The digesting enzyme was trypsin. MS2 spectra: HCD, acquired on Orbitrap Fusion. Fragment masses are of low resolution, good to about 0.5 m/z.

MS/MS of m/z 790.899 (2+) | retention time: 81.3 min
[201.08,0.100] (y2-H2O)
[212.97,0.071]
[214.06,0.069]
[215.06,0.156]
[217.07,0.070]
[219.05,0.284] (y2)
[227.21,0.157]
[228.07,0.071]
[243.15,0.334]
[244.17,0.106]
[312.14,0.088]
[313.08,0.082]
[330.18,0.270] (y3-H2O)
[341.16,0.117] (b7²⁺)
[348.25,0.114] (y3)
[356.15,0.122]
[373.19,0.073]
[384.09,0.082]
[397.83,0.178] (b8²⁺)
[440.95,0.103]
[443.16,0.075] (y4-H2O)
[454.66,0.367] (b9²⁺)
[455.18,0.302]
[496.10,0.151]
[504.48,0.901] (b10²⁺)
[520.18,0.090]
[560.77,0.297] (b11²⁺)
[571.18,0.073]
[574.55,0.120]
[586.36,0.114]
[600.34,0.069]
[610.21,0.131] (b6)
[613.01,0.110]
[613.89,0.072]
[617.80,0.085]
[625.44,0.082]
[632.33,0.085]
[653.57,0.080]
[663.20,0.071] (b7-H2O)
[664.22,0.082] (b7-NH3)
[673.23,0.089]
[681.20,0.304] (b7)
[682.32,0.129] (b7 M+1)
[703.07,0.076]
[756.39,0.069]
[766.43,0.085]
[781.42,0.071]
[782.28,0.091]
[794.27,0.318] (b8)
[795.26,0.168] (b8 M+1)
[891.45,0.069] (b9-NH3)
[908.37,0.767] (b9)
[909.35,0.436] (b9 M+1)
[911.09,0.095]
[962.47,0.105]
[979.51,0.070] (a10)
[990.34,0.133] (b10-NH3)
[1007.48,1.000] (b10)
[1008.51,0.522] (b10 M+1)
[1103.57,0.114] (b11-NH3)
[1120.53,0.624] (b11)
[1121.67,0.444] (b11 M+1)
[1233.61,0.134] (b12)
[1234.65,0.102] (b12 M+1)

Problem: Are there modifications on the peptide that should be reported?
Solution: No, there is none to report.

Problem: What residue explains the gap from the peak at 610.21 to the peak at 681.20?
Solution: Measured gap 70.99 versus residue mass 71.04: a match to alanine (A).

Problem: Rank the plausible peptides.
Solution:
1. NHGGEDAINVIIESL (99%)

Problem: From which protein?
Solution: Uncharacterized protein (AXX17_At3g56830, A0A178VJL9), residues 239 to 253 (shared; other genes: 4).